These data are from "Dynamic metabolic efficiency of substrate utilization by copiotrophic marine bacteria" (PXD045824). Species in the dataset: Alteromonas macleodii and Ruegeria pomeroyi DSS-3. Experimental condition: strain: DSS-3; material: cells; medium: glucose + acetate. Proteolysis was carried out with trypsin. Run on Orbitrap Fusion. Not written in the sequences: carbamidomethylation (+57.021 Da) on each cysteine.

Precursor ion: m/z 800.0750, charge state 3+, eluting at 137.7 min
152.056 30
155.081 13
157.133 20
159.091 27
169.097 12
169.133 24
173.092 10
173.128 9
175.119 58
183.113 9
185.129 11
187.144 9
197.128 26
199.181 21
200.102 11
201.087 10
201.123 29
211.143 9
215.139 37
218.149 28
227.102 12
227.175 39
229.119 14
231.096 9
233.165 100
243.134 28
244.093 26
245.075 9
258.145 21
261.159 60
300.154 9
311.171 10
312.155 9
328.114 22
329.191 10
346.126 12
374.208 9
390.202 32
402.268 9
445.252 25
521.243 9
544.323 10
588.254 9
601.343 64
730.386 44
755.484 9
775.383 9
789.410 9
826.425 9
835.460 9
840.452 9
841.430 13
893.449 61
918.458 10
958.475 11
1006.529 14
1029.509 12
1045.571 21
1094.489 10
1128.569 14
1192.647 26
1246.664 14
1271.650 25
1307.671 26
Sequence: ILM(ox)PMINEAVYTLYEGVGNVR, probability 75%; ILMPM(ox)INEAVYTLYEGVGNVR, probability 25%
Positional isomers that this scan does not fully resolve.
Protein match: 3-hydroxybutyryl-CoA dehydrogenase (bhbD, Q5LVI4)
Protein positions: 192-212
Observed mass: 2397.203 Da
Peak assignments (top candidate):
152.056 30 ?
155.081 13 ?
157.133 20 ?
159.091 27 ?
169.097 12 ?
169.133 24 ?
173.092 10 ?
173.128 9 ?
175.119 58 y1
183.113 9 ?
185.129 11 ?
187.144 9 ?
197.128 26 ?
199.181 21 a2
200.102 11 ?
201.087 10 ?
201.123 29 ?
211.143 9 ?
215.139 37 ?
218.149 28 ?
227.102 12 ?
227.175 39 b2
229.119 14 ?
231.096 9 ?
233.165 100 ?
243.134 28 ?
244.093 26 ?
245.075 9 ?
258.145 21 ?
261.159 60 ?
300.154 9 internal-EAV
311.171 10 ?
312.155 9 ?
328.114 22 ?
329.191 10 ?
346.126 12 ?
374.208 9 b3
390.202 32 ?
402.268 9 ?
445.252 25 y4
521.243 9 ?
544.323 10 y5
588.254 9 ?
601.343 64 y6
730.386 44 y7
755.484 9 ?
775.383 9 ?
789.410 9 ?
826.425 9 ?
835.460 9 ?
840.452 9 ?
841.430 13 ?
893.449 61 y8
918.458 10 ?
958.475 11 b8
1006.529 14 y9
1029.509 12 b9
1045.571 21 ?
1094.489 10 ?
1128.569 14 b10
1192.647 26 ?
1246.664 14 ?
1271.650 25 ?
1307.671 26 ?